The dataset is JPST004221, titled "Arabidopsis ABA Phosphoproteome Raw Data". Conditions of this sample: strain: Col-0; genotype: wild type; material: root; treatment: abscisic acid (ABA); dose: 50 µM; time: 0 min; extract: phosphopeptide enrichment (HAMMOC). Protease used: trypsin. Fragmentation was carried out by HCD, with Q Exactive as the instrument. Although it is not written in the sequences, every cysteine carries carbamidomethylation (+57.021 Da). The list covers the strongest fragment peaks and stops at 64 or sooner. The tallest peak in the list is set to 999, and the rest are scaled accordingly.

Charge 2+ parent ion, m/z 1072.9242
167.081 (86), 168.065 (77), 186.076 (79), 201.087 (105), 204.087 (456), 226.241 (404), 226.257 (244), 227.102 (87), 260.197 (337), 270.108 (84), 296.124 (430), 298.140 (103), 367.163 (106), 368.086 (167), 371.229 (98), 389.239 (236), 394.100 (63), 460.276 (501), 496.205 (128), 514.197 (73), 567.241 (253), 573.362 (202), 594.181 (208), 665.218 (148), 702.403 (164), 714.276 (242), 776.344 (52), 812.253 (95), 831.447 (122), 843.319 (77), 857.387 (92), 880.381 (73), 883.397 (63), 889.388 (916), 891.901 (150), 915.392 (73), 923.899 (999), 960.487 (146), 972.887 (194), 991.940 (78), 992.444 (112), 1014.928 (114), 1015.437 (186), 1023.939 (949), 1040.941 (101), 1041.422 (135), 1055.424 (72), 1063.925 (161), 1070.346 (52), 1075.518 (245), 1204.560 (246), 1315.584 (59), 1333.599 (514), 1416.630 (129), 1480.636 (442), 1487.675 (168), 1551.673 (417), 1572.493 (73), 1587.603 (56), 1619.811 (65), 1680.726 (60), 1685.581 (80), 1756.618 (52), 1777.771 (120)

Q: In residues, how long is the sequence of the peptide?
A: A total of 18 residues.

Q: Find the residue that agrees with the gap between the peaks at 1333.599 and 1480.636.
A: A difference of 147.037 is observed; it matches methionine (M) with oxidation, residue mass 147.035.

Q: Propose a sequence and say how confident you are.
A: {"AES(ph)PEAM(ox)EEDEEEIAEIK": "almost certain, 99%"}

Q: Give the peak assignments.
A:
201.09: b2
227.10: int. PE
260.20: y2
270.11: b3-98
298.14: int. PEA
367.16: b4-98
368.09: b3
371.23: y3-18
389.24: y3
394.10: int. ES(ph)P
460.28: y4
496.21: b5-98
567.24: b6-98
573.36: y5
594.18: b5
665.22: b6
702.40: y6
714.28: b7-98
776.34: y13^2
812.25: b7
831.45: y7
843.32: b8-98
857.39: y15-64^2
880.38: y15-18^2
889.39: y15^2
923.90: y16-98^2
960.49: y8
972.89: y16^2
1023.94: prec-98^2
1063.93: prec-18^2
1070.35: b9
1075.52: y9
1204.56: y10
1315.58: y11-18
1333.60: y11
1416.63: y12-64
1480.64: y12
1487.68: y13-64
1551.67: y13
1572.49: b13
1587.60: b14-98
1680.73: y14
1685.58: b14
1756.62: b15
1777.77: y15

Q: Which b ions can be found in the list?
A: b2, b3, b5, b6, b7, b9, b13, b14 and b15.

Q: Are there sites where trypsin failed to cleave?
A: There are none.

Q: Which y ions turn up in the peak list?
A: y2, y3, y4, y5, y6, y7, y8, y9, y10, y11, y12, y13, y14, y15 and y16.

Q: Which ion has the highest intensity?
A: Ion: y16-98^2. m/z: 923.899. Corresponds to the last 16 residues (SPEAMEEDEEEIAEIK), charge 2+ after loss of phosphoric acid.